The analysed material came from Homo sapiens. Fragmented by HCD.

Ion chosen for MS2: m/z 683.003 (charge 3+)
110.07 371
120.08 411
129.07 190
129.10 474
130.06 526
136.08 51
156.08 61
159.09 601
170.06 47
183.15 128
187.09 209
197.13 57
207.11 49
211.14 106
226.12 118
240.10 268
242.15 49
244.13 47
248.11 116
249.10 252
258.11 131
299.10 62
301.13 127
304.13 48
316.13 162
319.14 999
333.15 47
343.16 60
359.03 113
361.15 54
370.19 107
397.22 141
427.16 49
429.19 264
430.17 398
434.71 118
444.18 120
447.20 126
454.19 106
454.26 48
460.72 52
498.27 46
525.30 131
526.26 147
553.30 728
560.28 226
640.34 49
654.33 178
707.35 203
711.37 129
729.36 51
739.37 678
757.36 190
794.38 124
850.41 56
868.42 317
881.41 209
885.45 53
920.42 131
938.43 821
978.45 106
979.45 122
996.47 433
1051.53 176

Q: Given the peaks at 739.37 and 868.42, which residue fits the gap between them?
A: gap=129.05; residue=glutamate (E); residue mass=129.04

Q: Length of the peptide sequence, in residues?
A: It has 17 residues.

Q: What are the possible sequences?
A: (ac)-GDKPIWEQIGSSFIQHY
Confidence: secure
Other candidates: none in contention

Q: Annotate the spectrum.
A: y(2) = 319.14, y(3) = 447.20, y(4) = 560.28, y(5) = 707.35, y(6) = 794.38, y(7) = 881.41, y(8) = 938.43, y(9) = 1051.53, y(9)^2 = 526.26, b(3) = 343.16, b(5) = 553.30, b(6) = 739.37, b(6)^2 = 370.19, b(7) = 868.42, b(7)^2 = 434.71, b(8) = 996.47, y(2)-18 = 301.13, y(3)-18 = 429.19, y(3)-17 = 430.17, y(8)-18 = 920.42, y(8)-18^2 = 460.72, b(7)-18 = 850.41, b(8)-18 = 978.45, b(8)-17 = 979.45, a(5) = 525.30, int PI-28 = 183.15, int PI = 211.14, int EQ-18 = 240.10, int QI = 242.15, int DK = 244.13, int EQ = 258.11, int WE = 316.13, int PIW = 397.22, int WEQ = 444.18, int PIWEQ = 654.33, Imm-H = 110.07, Imm-F = 120.08, Imm-Y = 136.08, Imm-W = 159.09

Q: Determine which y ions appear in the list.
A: y2, y3, y4, y5, y6, y7, y8 and y9.